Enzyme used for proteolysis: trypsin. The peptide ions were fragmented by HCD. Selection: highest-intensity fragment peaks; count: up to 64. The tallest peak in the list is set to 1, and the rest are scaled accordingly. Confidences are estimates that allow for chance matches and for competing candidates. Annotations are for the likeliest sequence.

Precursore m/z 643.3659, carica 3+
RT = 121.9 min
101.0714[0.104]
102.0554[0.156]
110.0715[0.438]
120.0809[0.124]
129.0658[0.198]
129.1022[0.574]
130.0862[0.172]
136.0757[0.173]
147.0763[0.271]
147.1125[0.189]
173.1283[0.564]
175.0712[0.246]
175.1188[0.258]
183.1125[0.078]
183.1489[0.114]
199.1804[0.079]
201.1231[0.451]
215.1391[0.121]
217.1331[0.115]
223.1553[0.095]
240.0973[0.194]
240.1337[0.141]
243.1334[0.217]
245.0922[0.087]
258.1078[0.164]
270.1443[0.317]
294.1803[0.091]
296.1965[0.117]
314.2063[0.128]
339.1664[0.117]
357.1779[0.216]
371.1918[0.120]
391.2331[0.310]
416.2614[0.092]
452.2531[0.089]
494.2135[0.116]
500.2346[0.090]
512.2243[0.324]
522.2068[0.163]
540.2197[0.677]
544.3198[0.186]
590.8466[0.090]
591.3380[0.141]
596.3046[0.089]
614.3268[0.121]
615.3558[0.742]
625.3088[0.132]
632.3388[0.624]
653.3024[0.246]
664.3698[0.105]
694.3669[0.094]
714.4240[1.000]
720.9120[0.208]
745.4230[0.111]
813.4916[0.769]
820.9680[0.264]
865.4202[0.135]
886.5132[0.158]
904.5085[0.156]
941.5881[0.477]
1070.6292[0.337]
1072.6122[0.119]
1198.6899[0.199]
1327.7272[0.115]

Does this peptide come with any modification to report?
None to report.

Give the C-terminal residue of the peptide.
The residue is arginine (R).

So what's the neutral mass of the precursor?
Neutral mass = 3 × (m/z − 1.00728) = 1927.076 Da.

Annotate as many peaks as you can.
y1 at 175.12, y3 at 416.26, y4 at 544.32, y5 at 615.36, y6 at 714.42, y7 at 813.49, y8 at 941.59, y9 at 1070.63, y10 at 1198.69, y11 at 1327.73, y11^2+ at 664.37, y12^2+ at 720.91, y14^2+ at 820.97, b2 at 175.07, y10-H2O^2+ at 590.85, y10-NH3^2+ at 591.34, b3-H2O at 270.14, b4-H2O at 357.18, a2 at 147.08, int SI-CO at 173.13, int SI-H2O at 183.11, int SI at 201.12, int LE-CO at 215.14, int EQ-H2O at 240.10, int LE at 243.13, int EQ at 258.11, int ISI-H2O at 296.20, int ISI at 314.21, int LEQ at 371.19, int LEQE at 500.23, immonium Q at 101.07, immonium E at 102.06

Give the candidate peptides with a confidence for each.
SSISILEQEKVVAQQIR (prob. 0.99)

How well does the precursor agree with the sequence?
The calculated m/z comes out at 643.3652, for an error of +1.1 ppm.

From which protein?
Alpha-L-iduronidase (IDUA, P35475), residues 268 to 284.

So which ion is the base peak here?
mz=714.4240; ion=y6; description=the last 6 residues (VAQQIR), charge 1+

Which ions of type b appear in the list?
b2.